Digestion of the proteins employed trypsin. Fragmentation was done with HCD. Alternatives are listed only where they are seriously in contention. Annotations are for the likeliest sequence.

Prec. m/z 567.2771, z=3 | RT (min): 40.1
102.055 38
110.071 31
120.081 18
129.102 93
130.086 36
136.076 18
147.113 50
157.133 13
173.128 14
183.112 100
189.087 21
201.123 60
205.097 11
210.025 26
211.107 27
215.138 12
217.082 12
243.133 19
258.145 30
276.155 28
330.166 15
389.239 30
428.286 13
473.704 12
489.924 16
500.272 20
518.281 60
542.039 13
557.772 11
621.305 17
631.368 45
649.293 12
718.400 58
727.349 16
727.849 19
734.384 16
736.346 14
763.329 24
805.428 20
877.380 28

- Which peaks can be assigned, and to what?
  y1 +K	147.113
y2 +E	276.155
y3 +L	389.239
y4 +E	518.281
y5 +I	631.368
y6 +S	718.400
y7 +S	805.428
y11²⁺	621.305
y13²⁺ +ET	736.346
y1-H2O	129.102
y1-NH3	130.086
y2-H2O	258.145
y4-H2O	500.272
y13-H2O²⁺	727.349
y13-NH3²⁺	727.849
b2-H2O	211.107
b6-H2O	649.293
b7-H2O	763.329
b8-H2O	877.380
a1	102.055
a2	201.123
a3	330.166
IE-CO internal	215.138
IE internal	243.133
H immonium	110.071

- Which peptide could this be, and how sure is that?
  EVETHANNSSIELEK, 99%

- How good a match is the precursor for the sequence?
  Error in ppm: +2.0 (calculated m/z 567.2760).

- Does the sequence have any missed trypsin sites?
  Missed cleavages: none.

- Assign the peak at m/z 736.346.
  m/z 736.346 is identified as y13²⁺, representing the last 13 residues (ETHANNSSIELEK), charge 2+.